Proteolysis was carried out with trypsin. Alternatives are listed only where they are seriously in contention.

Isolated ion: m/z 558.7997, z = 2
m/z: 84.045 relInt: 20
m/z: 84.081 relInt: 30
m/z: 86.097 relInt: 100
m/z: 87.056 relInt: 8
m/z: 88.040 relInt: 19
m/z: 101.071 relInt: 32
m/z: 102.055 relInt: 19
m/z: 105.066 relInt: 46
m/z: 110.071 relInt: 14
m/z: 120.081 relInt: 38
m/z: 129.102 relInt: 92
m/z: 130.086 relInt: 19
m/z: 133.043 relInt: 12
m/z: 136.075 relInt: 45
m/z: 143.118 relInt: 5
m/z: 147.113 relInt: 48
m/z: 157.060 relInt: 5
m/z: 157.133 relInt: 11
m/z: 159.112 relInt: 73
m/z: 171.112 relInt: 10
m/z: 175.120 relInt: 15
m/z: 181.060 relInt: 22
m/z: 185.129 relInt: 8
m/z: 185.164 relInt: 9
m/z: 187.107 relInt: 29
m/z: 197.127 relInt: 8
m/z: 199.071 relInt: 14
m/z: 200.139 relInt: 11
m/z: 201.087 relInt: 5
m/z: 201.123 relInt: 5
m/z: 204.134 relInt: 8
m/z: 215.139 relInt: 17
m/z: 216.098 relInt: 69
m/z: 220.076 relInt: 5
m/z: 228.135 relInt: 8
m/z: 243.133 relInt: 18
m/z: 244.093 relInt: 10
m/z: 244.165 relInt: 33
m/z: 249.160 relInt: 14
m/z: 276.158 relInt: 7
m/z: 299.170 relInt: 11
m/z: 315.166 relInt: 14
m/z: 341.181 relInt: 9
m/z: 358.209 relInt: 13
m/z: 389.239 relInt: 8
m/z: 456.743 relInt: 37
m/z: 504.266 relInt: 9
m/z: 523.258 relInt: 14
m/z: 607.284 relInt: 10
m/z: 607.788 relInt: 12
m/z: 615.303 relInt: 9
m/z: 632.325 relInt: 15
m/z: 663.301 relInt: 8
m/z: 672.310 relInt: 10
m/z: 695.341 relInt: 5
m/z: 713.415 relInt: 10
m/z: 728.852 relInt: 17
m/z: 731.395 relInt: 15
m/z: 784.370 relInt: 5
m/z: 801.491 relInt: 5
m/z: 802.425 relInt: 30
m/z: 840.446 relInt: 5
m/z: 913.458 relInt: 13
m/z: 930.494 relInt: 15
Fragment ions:
ion	m/z
Imm-E-H2O	84.045
Imm-K-NH3	84.081
Imm-L/I	86.097
Imm-D	88.040
Imm-Q	101.071
Imm-E	102.055
y1-H2O	129.102
y1-NH3	130.086
y1	147.113
a2	159.112
b2	187.107
y2	276.158
internal-VQA	299.170
b3	315.166
y3	389.239
y8-H2O²⁺	456.743
y4	504.266
y5-NH3	615.303
y5	632.325
y6	731.395
y7	802.425
y8-NH3	913.458
y8	930.494
Top candidate: SVQAVQDLEK (high)
Modified residues: none
Theoretical neutral mass: 1115.5823 Da
Precursor mass error: +2.3 ppm
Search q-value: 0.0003
Measured neutral mass: 1115.585 Da